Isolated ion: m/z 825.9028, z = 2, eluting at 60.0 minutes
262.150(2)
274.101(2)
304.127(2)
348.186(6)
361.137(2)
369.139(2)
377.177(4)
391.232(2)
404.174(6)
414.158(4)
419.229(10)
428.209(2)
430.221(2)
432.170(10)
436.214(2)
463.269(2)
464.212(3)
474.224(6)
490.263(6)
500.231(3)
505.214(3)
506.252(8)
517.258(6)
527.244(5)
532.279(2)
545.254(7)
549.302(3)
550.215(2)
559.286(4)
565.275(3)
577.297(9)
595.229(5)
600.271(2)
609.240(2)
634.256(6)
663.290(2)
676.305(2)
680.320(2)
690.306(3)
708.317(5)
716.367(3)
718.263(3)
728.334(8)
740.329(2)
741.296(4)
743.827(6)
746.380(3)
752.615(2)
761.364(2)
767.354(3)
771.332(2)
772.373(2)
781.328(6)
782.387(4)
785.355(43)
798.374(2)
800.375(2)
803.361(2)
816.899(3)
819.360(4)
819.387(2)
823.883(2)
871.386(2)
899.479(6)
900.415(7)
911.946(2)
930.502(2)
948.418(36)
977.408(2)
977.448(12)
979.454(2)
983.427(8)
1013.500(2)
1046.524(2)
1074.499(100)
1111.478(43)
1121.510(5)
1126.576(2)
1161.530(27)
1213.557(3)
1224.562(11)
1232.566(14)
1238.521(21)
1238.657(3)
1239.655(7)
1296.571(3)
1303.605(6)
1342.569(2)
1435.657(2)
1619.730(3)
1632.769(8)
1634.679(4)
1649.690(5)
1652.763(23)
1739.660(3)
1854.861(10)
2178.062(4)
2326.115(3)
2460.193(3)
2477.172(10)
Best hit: AYIAASPPVFC(cam)PDSR (almost certain)
Mods: carbamidomethylation on C11
Theoretical neutral mass: 1649.7872 Da
Precursor mass error: +2.3 ppm
Intensity explained: 32%
Bonds covered: 10 of 14
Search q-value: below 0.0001
Residues the ladder does not order: A1-I3, P8-V9, S14-R15
Annotated peaks: 262.150: y2, 377.177: y3, 391.232: a4, 419.229: b4, 474.224: y4, 490.263: b5, 549.302: a6, 559.286: b6-H2O, 577.297: b6, 634.256: y5, 781.328: y6, 816.899: precursor-H2O++, 977.448: y8, 1074.499: y9, 1161.530: y10, 1232.566: y11, 1303.605: y12

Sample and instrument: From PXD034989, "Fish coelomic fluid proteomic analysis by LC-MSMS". The proteins were cleaved with trypsin. Data were collected on timsTOF Pro.